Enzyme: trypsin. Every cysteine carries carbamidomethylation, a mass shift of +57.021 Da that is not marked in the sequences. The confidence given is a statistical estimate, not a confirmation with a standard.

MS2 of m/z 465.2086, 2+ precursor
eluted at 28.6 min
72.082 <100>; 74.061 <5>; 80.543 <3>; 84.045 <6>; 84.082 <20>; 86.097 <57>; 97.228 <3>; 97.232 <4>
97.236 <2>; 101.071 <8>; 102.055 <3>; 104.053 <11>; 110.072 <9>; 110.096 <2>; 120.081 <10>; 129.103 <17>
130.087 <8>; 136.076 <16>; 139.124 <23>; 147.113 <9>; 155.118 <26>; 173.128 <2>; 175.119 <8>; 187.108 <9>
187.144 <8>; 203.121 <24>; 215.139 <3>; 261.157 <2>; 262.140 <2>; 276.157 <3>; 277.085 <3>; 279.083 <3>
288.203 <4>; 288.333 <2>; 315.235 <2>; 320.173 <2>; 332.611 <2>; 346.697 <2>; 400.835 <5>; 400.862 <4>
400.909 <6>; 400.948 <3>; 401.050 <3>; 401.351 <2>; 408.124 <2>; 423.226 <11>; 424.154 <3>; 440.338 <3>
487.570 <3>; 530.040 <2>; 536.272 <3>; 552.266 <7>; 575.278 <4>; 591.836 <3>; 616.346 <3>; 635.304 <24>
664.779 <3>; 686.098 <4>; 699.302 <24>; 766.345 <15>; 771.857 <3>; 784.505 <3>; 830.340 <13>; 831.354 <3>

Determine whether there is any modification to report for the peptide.
Yes, specifically oxidation on M3.

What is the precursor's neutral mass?
The m/z less the proton mass (1.00728), all multiplied by 2, is 928.403 Da.

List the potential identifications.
{"VMM(ox)EFEK": 0.99}

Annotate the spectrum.
y1 (147.113) | y2 (276.157) | y3 (423.226) | y4 (552.266) | y5 (699.302) | y6 (830.340) | y1-H2O (129.103) | y1-NH3 (130.087) | y5-CH4SO (635.304) | y6-CH4SO (766.345) | a2 (203.121) | int(MM(ox)E) (408.124) | int(M(ox)EF) (424.154) | V immonium (72.082) | E-H2O immonium (84.045) | K-NH3 immonium (84.082) | E immonium (102.055) | M immonium (104.053) | F immonium (120.081)

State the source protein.
Snf7-like protein (Bc-2) (Putative breast adenocarcinoma marker) (A0A5K4FDX5), residues 125 to 131.

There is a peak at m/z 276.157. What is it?
m/z 276.157 corresponds to y2, i.e. the last 2 residues (EK), charge 1+.

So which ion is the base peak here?
m/z 72.082: V immonium, the immonium ion of valine.